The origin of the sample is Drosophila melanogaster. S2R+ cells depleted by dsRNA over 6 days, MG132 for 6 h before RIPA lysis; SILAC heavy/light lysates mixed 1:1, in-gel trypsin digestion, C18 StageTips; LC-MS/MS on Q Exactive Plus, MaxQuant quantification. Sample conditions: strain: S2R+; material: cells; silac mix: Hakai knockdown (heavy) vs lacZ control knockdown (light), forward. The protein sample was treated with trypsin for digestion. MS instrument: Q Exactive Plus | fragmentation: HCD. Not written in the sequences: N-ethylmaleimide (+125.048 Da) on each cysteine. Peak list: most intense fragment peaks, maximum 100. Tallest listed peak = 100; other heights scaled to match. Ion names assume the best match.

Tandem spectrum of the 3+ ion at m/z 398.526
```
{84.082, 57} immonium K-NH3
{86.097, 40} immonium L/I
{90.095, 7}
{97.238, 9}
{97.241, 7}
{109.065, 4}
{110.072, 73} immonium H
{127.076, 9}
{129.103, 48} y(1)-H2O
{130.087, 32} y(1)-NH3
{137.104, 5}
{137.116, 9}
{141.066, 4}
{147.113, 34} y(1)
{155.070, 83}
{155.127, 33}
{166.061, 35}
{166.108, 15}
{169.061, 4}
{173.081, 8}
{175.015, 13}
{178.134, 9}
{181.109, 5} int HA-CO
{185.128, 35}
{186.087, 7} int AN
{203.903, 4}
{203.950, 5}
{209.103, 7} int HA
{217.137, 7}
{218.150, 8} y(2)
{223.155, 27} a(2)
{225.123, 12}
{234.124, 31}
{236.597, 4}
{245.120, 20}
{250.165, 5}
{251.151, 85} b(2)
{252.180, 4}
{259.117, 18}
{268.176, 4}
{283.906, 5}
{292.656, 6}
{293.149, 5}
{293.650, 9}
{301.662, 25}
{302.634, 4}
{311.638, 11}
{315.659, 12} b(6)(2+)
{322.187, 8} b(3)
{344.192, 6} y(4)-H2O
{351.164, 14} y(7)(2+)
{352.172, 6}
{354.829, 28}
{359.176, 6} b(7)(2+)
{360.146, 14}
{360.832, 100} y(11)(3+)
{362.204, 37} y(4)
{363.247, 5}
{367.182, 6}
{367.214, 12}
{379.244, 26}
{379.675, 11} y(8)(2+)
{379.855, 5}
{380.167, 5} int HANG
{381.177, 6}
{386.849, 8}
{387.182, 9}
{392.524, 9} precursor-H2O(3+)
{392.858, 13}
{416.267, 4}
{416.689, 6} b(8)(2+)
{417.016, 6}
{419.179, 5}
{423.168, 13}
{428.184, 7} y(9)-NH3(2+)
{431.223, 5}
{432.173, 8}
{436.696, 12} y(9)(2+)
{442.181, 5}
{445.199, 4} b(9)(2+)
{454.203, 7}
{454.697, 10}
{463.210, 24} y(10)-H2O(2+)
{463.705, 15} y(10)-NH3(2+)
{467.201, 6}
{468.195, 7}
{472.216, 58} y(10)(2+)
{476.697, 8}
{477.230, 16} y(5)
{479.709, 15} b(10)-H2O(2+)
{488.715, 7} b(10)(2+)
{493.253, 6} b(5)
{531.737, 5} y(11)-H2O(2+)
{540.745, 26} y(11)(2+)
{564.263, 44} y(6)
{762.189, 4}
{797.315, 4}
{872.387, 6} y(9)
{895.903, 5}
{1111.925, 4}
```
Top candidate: LHANGHSN(deam)GSAK - confident, 99%
Chemical formula: C48H76N18O18; Calculated mass: 1192.5585 Da; Explained intensity: 55%; Source protein: Inositol-3-phosphate synthase (Inos, O97477); Protein positions: 546-557; Organism: Drosophila melanogaster; Residues whose order the peaks leave open: none